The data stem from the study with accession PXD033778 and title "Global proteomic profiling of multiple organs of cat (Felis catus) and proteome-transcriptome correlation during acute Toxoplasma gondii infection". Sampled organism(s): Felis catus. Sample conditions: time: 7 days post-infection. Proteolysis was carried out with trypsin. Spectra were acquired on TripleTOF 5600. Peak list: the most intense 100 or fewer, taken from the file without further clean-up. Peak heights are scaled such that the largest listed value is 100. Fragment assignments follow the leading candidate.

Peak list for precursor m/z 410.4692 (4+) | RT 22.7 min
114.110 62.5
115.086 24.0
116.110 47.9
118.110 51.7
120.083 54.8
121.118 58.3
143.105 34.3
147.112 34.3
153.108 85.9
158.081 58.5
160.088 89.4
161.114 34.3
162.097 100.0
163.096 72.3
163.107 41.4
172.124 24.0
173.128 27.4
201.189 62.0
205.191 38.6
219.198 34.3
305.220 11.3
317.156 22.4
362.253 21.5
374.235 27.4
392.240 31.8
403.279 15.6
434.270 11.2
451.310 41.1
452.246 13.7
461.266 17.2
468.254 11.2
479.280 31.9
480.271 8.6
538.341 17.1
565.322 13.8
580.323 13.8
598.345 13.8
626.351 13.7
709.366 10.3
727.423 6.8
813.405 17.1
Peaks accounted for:
y_1 451.310
y_2 538.341
y_4 813.405
b_1 392.240
b_2 479.280
b_3 626.351
b_2-H2O 461.266
b_4-H2O 709.366
a_3 598.345
reporter ion 114.110
reporter ion 116.110
reporter ion 118.110
reporter ion 121.118
Proposed peptides: {"[iTRAQ8plex]-SSFTVDC[Carbamidomethyl]SK[iTRAQ8plex]": "99%"}
Mods: an iTRAQ 8-plex tag on the N-terminus, carbamidomethylation on C7 and an iTRAQ 8-plex tag on K9; Molecular formula: C56[13C]14H115N17[15N]2O23S; Precursor error: -4.1 ppm; Share of listed intensity explained: 29%; Backbone bonds with an ion: 6 of 8; From protein: Calponin-homology (CH) domain-containing protein (FLNA, A0ABI7VSR4); Stretches of unproven order: T4-V5, D6-C7